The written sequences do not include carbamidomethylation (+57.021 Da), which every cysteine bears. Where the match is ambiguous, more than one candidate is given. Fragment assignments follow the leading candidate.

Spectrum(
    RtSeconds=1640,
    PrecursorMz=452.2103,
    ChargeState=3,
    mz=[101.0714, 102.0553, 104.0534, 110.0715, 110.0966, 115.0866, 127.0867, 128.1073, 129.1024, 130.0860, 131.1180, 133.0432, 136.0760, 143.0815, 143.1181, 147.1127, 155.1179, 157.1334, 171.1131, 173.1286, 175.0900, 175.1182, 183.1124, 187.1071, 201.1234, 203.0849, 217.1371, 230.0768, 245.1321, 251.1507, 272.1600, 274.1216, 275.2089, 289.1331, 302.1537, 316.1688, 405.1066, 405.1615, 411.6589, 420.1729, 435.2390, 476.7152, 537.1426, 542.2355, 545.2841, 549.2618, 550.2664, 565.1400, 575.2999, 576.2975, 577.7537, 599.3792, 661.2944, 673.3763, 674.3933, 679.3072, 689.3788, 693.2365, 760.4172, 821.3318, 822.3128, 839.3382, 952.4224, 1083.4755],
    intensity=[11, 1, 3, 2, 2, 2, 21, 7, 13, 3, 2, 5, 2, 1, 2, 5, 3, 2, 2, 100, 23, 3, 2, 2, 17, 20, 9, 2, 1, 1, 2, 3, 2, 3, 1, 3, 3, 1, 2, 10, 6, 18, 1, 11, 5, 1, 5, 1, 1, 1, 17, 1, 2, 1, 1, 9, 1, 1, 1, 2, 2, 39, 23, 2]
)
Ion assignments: y1 +K at 147.1127 | y2 +K at 275.2089 | y3 +C at 435.2390 | y4 +D at 550.2664 | y5 +E at 679.3072 | y6 +C at 839.3382 | y6++ at 420.1729 | y7 +I at 952.4224 | y7++ at 476.7152 | y8++ +M at 542.2355 | y9++ +A at 577.7537 | b2 +TV at 201.1234 | b3 +A at 272.1600 | y1-H2O at 129.1024 | y1-NH3 at 130.0860 | y5-H2O at 661.2944 | y6-H2O at 821.3318 | y6-NH3 at 822.3128 | y6-NH3++ at 411.6589 | b2-H2O at 183.1124 | a2 at 173.1286 | internal VA-CO at 143.1181 | internal VA at 171.1131 | internal AM-CO at 175.0900 | internal AM at 203.0849 | internal MI-CO at 217.1371 | internal MI at 245.1321 | internal IC at 274.1216 | internal CK at 289.1331 | internal VAM at 302.1537 | internal AMI at 316.1688 | internal CED at 405.1066 | internal MIC at 405.1615 | internal CEDC at 565.1400 | E immonium at 102.0553 | M immonium at 104.0534 | C(cam) immonium at 133.0432
Interpretation: TVAMICEDCKK
Reliability: 0.99
Modified residues: only the fixed ones; Molecular formula: C54H95N15O19S3; Monoisotopic mass: 1353.6091 Da; Precursor error: -0.0 ppm; Explained intensity: 82%; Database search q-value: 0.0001; Protein: Four-helix bundle copper-binding protein (F7D13_15915, A0ABX6EQ71); Location: 109-119; Observed mass: 1353.609 Da; Stretches of unproven order: T1-V2

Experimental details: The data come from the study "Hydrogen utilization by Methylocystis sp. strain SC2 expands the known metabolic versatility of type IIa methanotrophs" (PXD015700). Sample from Methylocystis hydrogenophila. Conditions of this sample: strain: SC2; material: cells. Peptides were produced with trypsin as the protease. The data come from Q Exactive.